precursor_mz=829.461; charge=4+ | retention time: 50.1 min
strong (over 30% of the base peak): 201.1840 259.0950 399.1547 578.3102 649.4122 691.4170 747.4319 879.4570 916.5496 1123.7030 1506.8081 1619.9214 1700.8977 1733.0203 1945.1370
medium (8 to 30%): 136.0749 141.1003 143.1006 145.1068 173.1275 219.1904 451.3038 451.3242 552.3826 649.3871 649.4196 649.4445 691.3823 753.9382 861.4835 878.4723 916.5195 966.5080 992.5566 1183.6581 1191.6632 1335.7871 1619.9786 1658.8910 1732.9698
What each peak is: 451.32 is y1 +K(+304.21) | 649.42 is y3 +PT | 878.47 is y6 +GGD | 691.42 is b3 +(+304.21)-SWL | 1123.70 is b4 +K(+304.21) | 1335.79 is b6 +PD | 753.94 is b8++ +GN | 1619.92 is b9 +I | 1733.02 is b10 +L | 916.55 is b11++ +V | 1945.14 is b12 +L | 747.43 is y4-NH3
Suggested sequence: (+304.21)-SWLK(+304.21)PDGNILVLFEESGGDPTK(+304.21) (99%)
Modified residues: an iTRAQ 8-plex tag on the N-terminus, an iTRAQ 8-plex tag on K4 and an iTRAQ 8-plex tag on K22
Monoisotopic mass: 3313.8326 Da
Matched intensity: 37%
Bonds covered: 11 of 21
Stretches of unproven order: S1-L3, P5-D6, G7-N8, F13-S16, G17-D19, P20-T21

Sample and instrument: The sample comes from Arachis hypogaea. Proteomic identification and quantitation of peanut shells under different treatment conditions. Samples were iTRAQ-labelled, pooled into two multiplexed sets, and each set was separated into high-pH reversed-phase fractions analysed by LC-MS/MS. Experimental condition: run type: fraction series; material: shell; extract: high-pH reversed-phase peptide fraction; itraq channels: mixed treatment conditions. Proteolysis: trypsin. Instrument: TripleTOF 5600.